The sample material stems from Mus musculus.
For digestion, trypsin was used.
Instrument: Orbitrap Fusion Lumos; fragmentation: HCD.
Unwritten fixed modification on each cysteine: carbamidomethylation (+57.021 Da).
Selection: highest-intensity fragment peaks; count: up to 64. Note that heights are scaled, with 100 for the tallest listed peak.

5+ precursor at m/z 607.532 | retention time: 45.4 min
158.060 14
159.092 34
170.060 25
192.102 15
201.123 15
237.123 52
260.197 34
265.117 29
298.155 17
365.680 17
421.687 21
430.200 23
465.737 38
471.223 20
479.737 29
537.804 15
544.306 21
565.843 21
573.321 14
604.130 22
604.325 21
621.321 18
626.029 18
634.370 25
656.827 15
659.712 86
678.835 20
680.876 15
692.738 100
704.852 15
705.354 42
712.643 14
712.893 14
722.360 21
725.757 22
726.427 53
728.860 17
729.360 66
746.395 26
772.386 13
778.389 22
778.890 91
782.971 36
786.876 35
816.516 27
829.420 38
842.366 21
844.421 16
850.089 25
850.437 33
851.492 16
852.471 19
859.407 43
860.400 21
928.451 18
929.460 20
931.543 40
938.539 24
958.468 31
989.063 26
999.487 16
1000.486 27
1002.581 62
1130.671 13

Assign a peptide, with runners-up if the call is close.
WKKGDDEVVTSSHLAIHKADGSSVLIIK - secure, 99%

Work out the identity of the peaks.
{"imm(W)": 159.092, "int VT": 201.123, "y2": 260.197, "b2-NH3": 298.155, "b6++": 365.680, "b7-NH3++": 421.687, "b7++": 430.200, "b8-NH3++": 471.223, "b8++": 479.737, "y11++": 565.843, "parent-NH3^5": 604.130, "parent-NH3^5 M+1": 604.325, "y18+++": 626.029, "y12++": 634.370, "y19+++": 659.712, "y20+++": 692.738, "y21+++": 725.757, "y14++": 726.427, "y15++": 782.971, "y8": 816.516, "b7-NH3": 842.366, "b24+++": 850.089, "y16++": 851.492, "b7": 859.407, "y9": 931.543, "y18++": 938.539, "b8": 958.468, "y19++": 989.063, "y10": 1002.581, "y11": 1130.671}

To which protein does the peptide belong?
Titin (Ttn, A2ASS6), residues 20721 to 20748.

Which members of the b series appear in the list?
b6, b7, b8 and b24.

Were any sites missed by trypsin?
3 missed: after K2, K3 and K18.